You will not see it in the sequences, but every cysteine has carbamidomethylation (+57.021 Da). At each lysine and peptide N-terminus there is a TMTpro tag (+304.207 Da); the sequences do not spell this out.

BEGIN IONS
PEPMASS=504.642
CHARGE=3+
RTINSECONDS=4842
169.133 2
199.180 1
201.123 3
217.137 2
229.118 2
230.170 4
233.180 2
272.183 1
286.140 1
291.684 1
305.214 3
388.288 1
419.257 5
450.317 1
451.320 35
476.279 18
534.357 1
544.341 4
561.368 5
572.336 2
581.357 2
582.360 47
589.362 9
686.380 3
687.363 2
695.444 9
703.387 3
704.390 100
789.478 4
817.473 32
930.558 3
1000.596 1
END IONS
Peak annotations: [(451.320, "y1 +K"), (582.360, "y2 +M"), (291.684, "y2++"), (695.444, "y3 +L"), (419.257, "b1 +N"), (476.279, "b2 +G"), (589.362, "b3 +I"), (704.390, "b4 +D"), (817.473, "b5 +L"), (930.558, "b6 +L"), (572.336, "b3-NH3"), (686.380, "b4-H2O"), (687.363, "b4-NH3"), (561.368, "a3"), (789.478, "a5"), (201.123, "int(ID-CO)"), (229.118, "int(ID)"), (286.140, "int(GID)"), (305.214, "whole tag")]
Suggested sequence: NGIDLLMK
Reliability: secure
Modifications: only the fixed ones; Chemical formula: C55[13C]14H120N12[15N]4O18S; Matched intensity: 91%; Backbone bonds with an ion: 7 of 7; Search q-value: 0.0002; From protein: Actin-related protein 2/3 complex subunit 5-like protein (Arpc5l, A1L108); Protein positions: 103-110; Taxon: Rattus norvegicus

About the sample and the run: The biological source of the sample is Rattus norvegicus. Recorded for this sample: material: hippocampus; time: young adult (8 weeks old at start); tmt mix: ethanol gavage and water gavage rats; fraction: 12. The proteins underwent trypsin digestion. The mass spectrometer was Q Exactive HF.